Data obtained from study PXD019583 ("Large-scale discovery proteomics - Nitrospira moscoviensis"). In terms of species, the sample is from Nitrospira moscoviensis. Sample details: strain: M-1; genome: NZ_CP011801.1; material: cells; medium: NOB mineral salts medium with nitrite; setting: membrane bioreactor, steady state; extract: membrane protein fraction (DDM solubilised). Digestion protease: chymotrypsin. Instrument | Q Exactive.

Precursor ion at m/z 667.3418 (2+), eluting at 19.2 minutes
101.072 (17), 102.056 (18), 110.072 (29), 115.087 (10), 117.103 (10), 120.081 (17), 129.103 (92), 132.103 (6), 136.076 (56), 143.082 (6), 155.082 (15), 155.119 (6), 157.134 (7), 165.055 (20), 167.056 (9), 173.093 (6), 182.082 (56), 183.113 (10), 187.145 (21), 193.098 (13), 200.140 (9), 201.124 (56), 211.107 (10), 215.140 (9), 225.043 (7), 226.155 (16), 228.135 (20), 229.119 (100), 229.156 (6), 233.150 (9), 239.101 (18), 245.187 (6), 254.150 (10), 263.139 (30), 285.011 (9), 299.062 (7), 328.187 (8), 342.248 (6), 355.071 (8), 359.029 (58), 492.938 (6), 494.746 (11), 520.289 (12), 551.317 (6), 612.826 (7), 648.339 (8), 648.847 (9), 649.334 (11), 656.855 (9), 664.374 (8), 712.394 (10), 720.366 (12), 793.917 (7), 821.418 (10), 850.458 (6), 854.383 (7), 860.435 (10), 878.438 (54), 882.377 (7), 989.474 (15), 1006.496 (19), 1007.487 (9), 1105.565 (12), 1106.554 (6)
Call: VEVQGTAERTPF (99%)
Modified residues: none | Bond coverage: 8 of 11 | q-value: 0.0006 | Measured neutral mass: 1332.669 Da | Residues whose order the peaks leave open: V1-E2, R9-T10, P11-F12
Ions assigned: Q immonium = 101.072, E immonium = 102.056, F immonium = 120.081, a2 = 201.124, b2-H2O = 211.107, b2 = 229.119, y2 = 263.139, b3 = 328.187, y9-H2O²⁺ = 494.746, y4 = 520.289, y5 = 649.334, y6 = 720.366, y7 = 821.418, y8-H2O = 860.435, y8 = 878.438, y9-NH3 = 989.474, y9 = 1006.496, y10 = 1105.565